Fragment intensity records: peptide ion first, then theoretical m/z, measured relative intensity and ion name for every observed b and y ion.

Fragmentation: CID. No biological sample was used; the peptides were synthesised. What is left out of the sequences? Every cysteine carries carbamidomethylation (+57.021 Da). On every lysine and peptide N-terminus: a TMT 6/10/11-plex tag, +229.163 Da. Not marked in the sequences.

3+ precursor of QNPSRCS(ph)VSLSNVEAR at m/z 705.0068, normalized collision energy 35
> 246.156/60.0 (y2)
> 358.229/10.0 (b1)
> 375.199/5.0 (y3)
> 406.732/20.0 (b5²⁺)
> 438.233/1.0 (y8²⁺)
> 472.272/28.0 (b2)
> 474.267/8.0 (y4)
> 486.748/10.0 (b6²⁺)
> 487.767/4.0 (y9²⁺)
> 569.324/4.0 (b3)
> 570.247/4.0 (b7²⁺)
> 571.266/100.0 (y10²⁺)
> 588.310/14.0 (y5)
> 619.781/5.0 (b8²⁺)
> 651.281/19.0 (y11²⁺)
> 656.357/54.0 (b4)
> 663.297/10.0 (b9²⁺)
> 675.342/57.0 (y6)
> 719.839/7.0 (b10²⁺)
> 729.332/3.0 (y12²⁺)
> 763.355/6.0 (b11²⁺)
> 772.848/21.0 (y13²⁺)
> 788.426/30.0 (y7)
> 812.458/15.0 (b5)
> 820.377/30.0 (b12²⁺)
> 821.374/18.0 (y14²⁺)
> 869.911/13.0 (b13²⁺)
> 875.458/82.0 (y8)
> 878.396/8.0 (y15²⁺)
> 934.432/98.0 (b14²⁺)
> 969.951/16.0 (b15²⁺)
> 972.488/2.0 (b6)
> 974.527/53.0 (y9)
> 1141.525/4.0 (y10)
> 1301.556/1.0 (y11)

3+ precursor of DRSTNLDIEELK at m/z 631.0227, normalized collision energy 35
> 345.197/3.0 (b1)
> 376.276/16.0 (y1)
> 402.214/4.0 (b5²⁺)
> 458.756/3.0 (b6²⁺)
> 489.360/18.0 (y2)
> 516.270/100.0 (b7²⁺)
> 572.812/16.0 (b8²⁺)
> 601.845/1.0 (y8²⁺)
> 618.402/16.0 (y3)
> 637.333/8.0 (b9²⁺)
> 701.854/19.0 (b10²⁺)
> 747.445/16.0 (y4)
> 758.396/6.0 (b11²⁺)
> 773.936/3.0 (y11²⁺)
> 860.529/35.0 (y5)
> 916.505/1.0 (b6)
> 975.556/2.0 (y6)
> 1031.532/3.0 (b7)
> 1144.616/2.0 (b8)

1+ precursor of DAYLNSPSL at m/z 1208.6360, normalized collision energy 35
> 345.197/5.0 (b1)
> 416.234/12.0 (b2)
> 579.298/38.0 (b3)
> 692.382/41.0 (b4)
> 793.409/1.0 (y7)
> 806.425/68.0 (b5)
> 864.446/2.0 (y8)
> 893.457/100.0 (b6)
> 990.509/3.0 (b7)
> 1077.541/16.0 (b8)

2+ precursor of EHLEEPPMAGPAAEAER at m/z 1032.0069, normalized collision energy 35
> 359.213/7.0 (b1)
> 375.199/2.0 (y3)
> 496.272/13.0 (b2)
> 575.278/1.0 (y5)
> 609.356/13.0 (b3)
> 738.398/27.0 (b4)
> 743.368/4.0 (y7)
> 744.871/1.0 (b12²⁺)
> 800.390/9.0 (y8)
> 852.904/3.0 (y16²⁺)
> 867.441/73.0 (b5)
> 871.427/6.0 (y9)
> 964.494/4.0 (b6)
> 1002.467/3.0 (y10)
> 1099.520/7.0 (y11)
> 1192.587/4.0 (b8)
> 1196.573/100.0 (y12)
> 1263.624/5.0 (b9)
> 1320.646/4.0 (b10)
> 1325.615/14.0 (y13)
> 1454.658/12.0 (y14)
> 1567.742/6.0 (y15)
> 1688.815/2.0 (b14)
> 1704.801/5.0 (y16)
> 1888.895/2.0 (b16)

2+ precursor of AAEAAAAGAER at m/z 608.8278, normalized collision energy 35
> 175.119/12.0 (y1)
> 252.132/3.0 (y5²⁺)
> 301.207/37.0 (b1)
> 304.162/1.0 (y2)
> 358.688/1.0 (y8²⁺)
> 372.244/38.0 (b2)
> 375.199/1.0 (y3)
> 432.220/17.0 (y4)
> 501.287/90.0 (b3)
> 503.257/20.0 (y5)
> 572.324/56.0 (b4)
> 574.294/26.0 (y6)
> 643.361/87.0 (b5)
> 645.331/40.0 (y7)
> 714.398/96.0 (b6)
> 716.369/100.0 (y8)
> 785.435/80.0 (b7)
> 842.457/42.0 (b8)
> 845.411/56.0 (y9)
> 913.494/47.0 (b9)
> 916.448/95.0 (y10)
> 1042.537/81.0 (b10)

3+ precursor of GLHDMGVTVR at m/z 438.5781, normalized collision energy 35
> 175.119/3.0 (y1)
> 269.171/18.0 (b3²⁺)
> 274.187/1.0 (y2)
> 287.192/2.0 (b1)
> 326.684/100.0 (b4²⁺)
> 331.686/1.0 (y6²⁺)
> 375.235/12.0 (y3)
> 392.205/13.0 (b5²⁺)
> 400.276/22.0 (b2)
> 420.715/16.0 (b6²⁺)
> 457.729/3.0 (y8²⁺)
> 470.250/5.0 (b7²⁺)
> 474.303/7.0 (y4)
> 514.271/1.0 (y9²⁺)
> 520.773/2.0 (b8²⁺)
> 531.325/46.0 (y5)
> 537.335/7.0 (b3)
> 570.308/1.0 (b9²⁺)
> 652.362/4.0 (b4)
> 662.365/19.0 (y6)
> 777.392/14.0 (y7)

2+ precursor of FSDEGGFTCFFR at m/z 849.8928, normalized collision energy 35
> 322.187/1.0 (y2)
> 377.239/14.0 (b1)
> 464.271/9.0 (b2)
> 469.256/2.0 (y3)
> 579.298/100.0 (b3)
> 629.286/4.0 (y4)
> 708.340/26.0 (b4)
> 730.334/7.0 (y5)
> 765.362/8.0 (b5)
> 822.383/21.0 (b6)
> 877.403/4.0 (y6)
> 934.424/6.0 (y7)
> 969.452/18.0 (b7)
> 991.445/45.0 (y8)
> 1070.499/9.0 (b8)
> 1120.488/98.0 (y9)
> 1230.530/8.0 (b9)
> 1235.515/9.0 (y10)
> 1322.547/22.0 (y11)
> 1377.598/7.0 (b10)
> 1524.667/10.0 (b11)

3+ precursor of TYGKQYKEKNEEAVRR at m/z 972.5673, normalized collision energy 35
> 331.220/1.8 (y2)
> 494.281/1.8 (b2)
> 501.326/3.5 (y4)
> 551.303/1.8 (b3)
> 615.859/19.3 (y8²⁺)
> 630.368/10.5 (y5)
> 680.381/3.5 (y9²⁺)
> 759.411/5.3 (y6)
> 778.974/8.8 (b7²⁺)
> 843.495/19.3 (b8²⁺)
> 873.454/7.0 (y7)
> 908.561/64.9 (b4)
> 940.541/15.8 (y11²⁺)
> 1004.571/3.5 (y12²⁺)
> 1022.124/10.5 (b9²⁺)
> 1036.619/7.0 (b5)
> 1079.146/17.5 (b10²⁺)
> 1143.667/29.8 (b11²⁺)
> 1183.200/3.5 (y13²⁺)
> 1199.682/8.8 (b6)
> 1208.188/42.1 (b12²⁺)
> 1211.710/14.0 (y14²⁺)
> 1230.712/7.0 (y8)
> 1243.707/15.8 (b13²⁺)
> 1293.241/36.8 (y15²⁺)
> 1371.292/100.0 (b15²⁺)
> 1556.940/3.5 (b7)
> 1685.983/7.0 (b8)

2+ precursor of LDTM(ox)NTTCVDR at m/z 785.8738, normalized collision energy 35
> 343.254/20.0 (b1)
> 376.174/1.0 (y6²⁺)
> 389.214/3.0 (y3)
> 458.281/100.0 (b2)
> 549.245/7.0 (y4)
> 559.329/7.0 (b3)
> 650.293/6.0 (y5)
> 706.364/7.0 (b4)
> 751.340/5.0 (y6)
> 820.407/5.0 (b5)
> 865.383/6.0 (y7)
> 921.455/7.0 (b6)
> 1012.419/4.0 (y8)
> 1022.503/7.0 (b7)
> 1113.466/49.0 (y9)
> 1182.533/5.0 (b8)
> 1228.493/14.0 (y10)
> 1281.602/6.0 (b9)
> 1396.629/49.0 (b10)

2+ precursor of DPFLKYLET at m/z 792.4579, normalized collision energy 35
> 345.197/62.0 (b1)
> 442.250/1.0 (b2)
> 530.334/36.0 (b5²⁺)
> 589.318/8.0 (b3)
> 611.865/58.0 (b6²⁺)
> 620.363/4.0 (y8²⁺)
> 668.407/86.0 (b7²⁺)
> 702.402/10.0 (b4)
> 732.929/100.0 (b8²⁺)
> 882.513/12.0 (y5)
> 995.597/6.0 (y6)
> 1059.660/2.0 (b5)
> 1142.666/2.0 (y7)
> 1222.724/2.0 (b6)
> 1239.719/72.0 (y8)

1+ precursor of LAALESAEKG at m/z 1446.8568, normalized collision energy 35
> 414.291/4.0 (b2)
> 433.297/8.0 (y2)
> 485.328/14.0 (b3)
> 562.340/7.0 (y3)
> 598.413/15.0 (b4)
> 633.377/9.0 (y4)
> 720.409/28.0 (y5)
> 727.455/34.0 (b5)
> 814.487/22.0 (b6)
> 849.452/12.0 (y6)
> 885.524/17.0 (b7)
> 962.536/13.0 (y7)
> 1014.567/46.0 (b8)
> 1033.573/17.0 (y8)
> 1104.610/28.0 (y9)
> 1371.825/100.0 (b9)